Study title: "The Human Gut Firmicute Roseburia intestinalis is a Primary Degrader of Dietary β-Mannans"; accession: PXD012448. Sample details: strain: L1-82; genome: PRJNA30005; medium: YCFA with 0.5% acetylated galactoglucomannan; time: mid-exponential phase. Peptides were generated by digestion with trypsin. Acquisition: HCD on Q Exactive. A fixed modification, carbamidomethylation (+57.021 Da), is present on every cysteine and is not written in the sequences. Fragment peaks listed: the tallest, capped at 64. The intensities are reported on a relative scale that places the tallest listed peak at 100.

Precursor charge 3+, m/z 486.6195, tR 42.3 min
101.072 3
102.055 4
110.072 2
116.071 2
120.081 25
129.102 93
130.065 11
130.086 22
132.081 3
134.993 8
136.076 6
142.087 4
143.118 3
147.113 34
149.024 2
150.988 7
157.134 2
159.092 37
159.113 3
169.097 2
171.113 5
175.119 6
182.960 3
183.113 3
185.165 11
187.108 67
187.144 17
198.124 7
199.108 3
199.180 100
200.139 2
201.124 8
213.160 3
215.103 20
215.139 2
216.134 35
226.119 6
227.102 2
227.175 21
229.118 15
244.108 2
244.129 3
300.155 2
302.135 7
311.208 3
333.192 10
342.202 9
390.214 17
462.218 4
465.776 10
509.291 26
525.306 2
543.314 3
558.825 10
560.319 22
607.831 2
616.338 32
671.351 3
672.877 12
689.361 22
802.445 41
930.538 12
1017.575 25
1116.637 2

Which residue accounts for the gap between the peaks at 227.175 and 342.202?
The gap equals 115.027 and corresponds to aspartate (D), which has a residue mass of 115.027.

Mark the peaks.
102.06 (immonium E), 129.10 (y1-H2O), 130.09 (y1-NH3), 143.12 (internal GL-CO), 147.11 (y1), 159.09 (immonium W), 159.11 (internal VS-CO), 169.10 (internal VS-H2O), 171.11 (internal GL), 187.11 (internal VS), 198.12 (internal SK-H2O), 199.18 (a2), 201.12 (internal LD-CO), 215.10 (internal DV), 216.13 (internal SK), 227.18 (b2), 229.12 (internal LD), 244.11 (internal GW), 300.16 (internal LEG), 302.14 (internal DVS), 333.19 (y2), 342.20 (b3), 390.21 (y3), 465.78 (y8++), 509.29 (y9++), 558.83 (y10++), 560.32 (y5), 616.34 (y11++), 671.35 (y6-H2O), 672.88 (y12++), 689.36 (y6), 802.45 (y7), 930.54 (y8), 1017.58 (y9), 1116.64 (y10)

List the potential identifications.
#1 LLDVSKLEGLGWK, probability 99%

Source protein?
GDP-L-fucose synthase (fcl, C7G786), residues 281 to 293.

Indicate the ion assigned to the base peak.
The m/z 199.180 peak is a2, meaning the first 2 residues (LL), charge 1+, minus CO.